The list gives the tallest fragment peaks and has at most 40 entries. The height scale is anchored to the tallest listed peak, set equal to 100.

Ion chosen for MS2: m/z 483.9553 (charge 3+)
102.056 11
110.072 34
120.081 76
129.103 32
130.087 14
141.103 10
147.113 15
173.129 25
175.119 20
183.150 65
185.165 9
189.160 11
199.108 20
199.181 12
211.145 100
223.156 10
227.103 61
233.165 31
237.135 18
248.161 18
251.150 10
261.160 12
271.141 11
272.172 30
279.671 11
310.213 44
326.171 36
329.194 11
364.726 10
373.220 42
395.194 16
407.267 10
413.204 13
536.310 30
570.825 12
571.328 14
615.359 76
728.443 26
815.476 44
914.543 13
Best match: PLVPEVSIK(+114.04)TPR - 0.99
Formula: C65H112N18O19; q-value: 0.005; From protein: Multifunctional protein CAD (CAD, P27708); Residues: 157-168; Protein's organism: Homo sapiens; Measured neutral mass: 1448.844 Da; Order taken from the database: P1-L2
Identified fragments: 102.056: Imm-E, 175.119: y1, 183.150: a2, 199.108: internal TP, 211.145: b2, 227.103: internal PE, 272.172: y2, 310.213: b3, 326.171: internal VPE, 364.726: y5^2, 373.220: y3, 407.267: b4, 413.204: internal PEVS, 536.310: b5, 570.825: y9^2, 571.328: y9^2 M+1, 615.359: y4, 728.443: y5, 815.476: y6, 914.543: y7

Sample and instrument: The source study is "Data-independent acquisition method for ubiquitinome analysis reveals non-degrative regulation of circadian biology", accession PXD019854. The sample was sourced from Homo sapiens. The study develops a data-independent acquisition workflow for antibody-enriched diGly (ubiquitin remnant) peptides and applies it to TNF signaling and the circadian ubiquitinome in human cell lines. The digestion used trypsin. MS instrument: Q Exactive | fragmentation: HCD.